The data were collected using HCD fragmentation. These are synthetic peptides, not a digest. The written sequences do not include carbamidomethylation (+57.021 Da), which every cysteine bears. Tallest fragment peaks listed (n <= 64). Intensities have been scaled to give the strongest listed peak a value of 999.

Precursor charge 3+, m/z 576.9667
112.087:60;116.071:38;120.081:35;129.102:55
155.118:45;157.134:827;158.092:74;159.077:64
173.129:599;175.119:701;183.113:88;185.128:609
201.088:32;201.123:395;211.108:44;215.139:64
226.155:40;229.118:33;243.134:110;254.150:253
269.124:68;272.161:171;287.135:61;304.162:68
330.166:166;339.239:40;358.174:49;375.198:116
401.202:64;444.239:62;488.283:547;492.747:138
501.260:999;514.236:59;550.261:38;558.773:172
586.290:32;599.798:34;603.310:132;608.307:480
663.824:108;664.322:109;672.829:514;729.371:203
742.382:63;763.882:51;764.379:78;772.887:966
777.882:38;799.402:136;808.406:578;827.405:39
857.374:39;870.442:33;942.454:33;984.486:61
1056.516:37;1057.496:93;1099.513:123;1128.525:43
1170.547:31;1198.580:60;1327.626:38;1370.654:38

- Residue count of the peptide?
  Number of residues: 15.

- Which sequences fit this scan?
  1) IASLEVDNQRDLAER, 0.99

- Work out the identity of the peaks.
  175.119,y1
304.162,y2
375.198,y3
488.283,y4
603.310,y5
444.239,y7^2
501.260,y8^2
558.773,y9^2
608.307,y10^2
672.829,y11^2
729.371,y12^2
772.887,y13^2
808.406,y14^2
185.128,b2
272.161,b3
158.092,y1-17
287.135,y2-17
358.174,y3-17
742.382,y6-17
870.442,y7-17
984.486,y8-17
492.747,y8-17^2
1099.513,y9-17
550.261,y9-17^2
1198.580,y10-17
599.798,y10-17^2
1327.626,y11-17
663.824,y11-18^2
763.882,y13-18^2
764.379,y13-17^2
799.402,y14-18^2
254.150,b3-18
157.134,a2
159.077,internal-AS
173.129,internal-SL-28
183.113,internal-SL-18
201.088,internal-AE
201.123,internal-SL
211.108,internal-EV-18
215.139,internal-LE-28
229.118,internal-EV
243.134,internal-LE
330.166,internal-SLE
401.202,internal-ASLE
514.236,internal-DNQR
112.087,imm R-17
664.322,y11-18^2 M+1